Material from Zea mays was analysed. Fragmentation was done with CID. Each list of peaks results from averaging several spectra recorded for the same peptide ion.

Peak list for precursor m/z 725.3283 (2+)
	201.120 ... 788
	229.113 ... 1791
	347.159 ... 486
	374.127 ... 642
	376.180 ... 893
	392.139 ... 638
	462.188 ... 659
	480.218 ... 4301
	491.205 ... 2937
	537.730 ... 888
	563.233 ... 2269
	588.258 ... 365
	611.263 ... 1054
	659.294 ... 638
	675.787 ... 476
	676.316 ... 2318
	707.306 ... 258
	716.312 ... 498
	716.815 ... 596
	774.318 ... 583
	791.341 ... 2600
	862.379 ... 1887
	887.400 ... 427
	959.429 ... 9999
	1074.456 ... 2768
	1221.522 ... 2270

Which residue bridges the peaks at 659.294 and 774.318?
It works out to 115.024, which fits aspartate (D) (residue mass 115.027).

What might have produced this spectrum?
VEFDPADLTDDGR [confident, 99%]

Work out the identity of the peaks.
959.429 y9; 480.218 y9^2; 491.205 b4; 1074.456 y10; 791.341 y7; 676.316 y6; 1221.522 y11; 563.233 y5; 862.379 y8; 229.113 b2; 611.263 y11^2; 376.180 b3; 537.730 y10^2; 201.120 a2; 462.188 y4; 374.127 internal EFD-18; 392.139 internal EFD; 659.294 b6; 716.815 p-18^2 iso1; 774.318 b7; 716.312 p-18^2; 347.159 y3; 675.787 y12^2; 887.400 b8; 588.258 b5